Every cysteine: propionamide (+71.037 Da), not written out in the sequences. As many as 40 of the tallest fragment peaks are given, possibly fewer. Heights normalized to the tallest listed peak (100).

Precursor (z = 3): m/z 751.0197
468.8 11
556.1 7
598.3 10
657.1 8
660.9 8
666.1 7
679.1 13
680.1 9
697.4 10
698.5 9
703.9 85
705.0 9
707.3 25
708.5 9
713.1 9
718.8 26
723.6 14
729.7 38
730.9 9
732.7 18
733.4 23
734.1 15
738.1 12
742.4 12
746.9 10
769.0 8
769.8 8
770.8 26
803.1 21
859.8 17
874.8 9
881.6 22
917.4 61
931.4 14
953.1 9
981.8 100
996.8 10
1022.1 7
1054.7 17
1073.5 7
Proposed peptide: AAM(+15.99)GADLDAVVAAASKCNDNTR, probability 0.90
PTMs: oxidation on M3
Elemental formula: C89H151N29O35S2
Theoretical neutral mass: 2250.0369 Da
Matched intensity: 48%
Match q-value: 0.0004
Observed mass: 2250.037 Da
Residues whose order the peaks leave open: L7-V10, V11-S15, C17-R22
Fragment matches: 660.9 is y12 2+, 859.8 is y16 2+, 917.4 is y17 2+, 953.1 is y18 2+, 981.8 is y19 2+, 703.9 is y20 3+, 666.1 is b15 2+, 729.7 is b16 2+, 657.1 is b15-H2O 2+, 1073.5 is a12, 931.4 is b10 or b19 2+

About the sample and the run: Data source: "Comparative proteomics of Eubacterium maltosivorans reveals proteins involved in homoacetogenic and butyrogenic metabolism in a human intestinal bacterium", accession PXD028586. This one is from Eubacterium maltosivorans. Sample conditions: material: cells; time: late exponential phase. The proteins had been digested by trypsin. Instrument and fragmentation method: LTQ Orbitrap, CID. Fragment masses are of low resolution, good to about 0.5 m/z.